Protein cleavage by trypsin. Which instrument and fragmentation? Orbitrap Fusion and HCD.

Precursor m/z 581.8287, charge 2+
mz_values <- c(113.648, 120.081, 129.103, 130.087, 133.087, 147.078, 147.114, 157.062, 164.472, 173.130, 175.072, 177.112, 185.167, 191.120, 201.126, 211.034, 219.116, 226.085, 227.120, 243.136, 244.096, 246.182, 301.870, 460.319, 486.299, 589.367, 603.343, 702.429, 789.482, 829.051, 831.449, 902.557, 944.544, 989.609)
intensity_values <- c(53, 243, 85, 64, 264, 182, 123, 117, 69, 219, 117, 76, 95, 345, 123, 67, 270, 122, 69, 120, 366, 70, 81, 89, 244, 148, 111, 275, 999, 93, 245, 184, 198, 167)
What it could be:
  AFLEVIEDVK (99%)
Error: +12.6 ppm
Explained intensity: 29%
Bonds covered: 5 of 9
Residues the ladder does not order: A1-F2, E4-V5, I6-D8
Fragment assignments: immonium F (120.08), y1-H2O (129.10), y1-NH3 (130.09), y1 (147.11), a2 (191.12), b2 (219.12), y2 (246.18), y5 (603.34), y7 (831.45), y8 (944.54)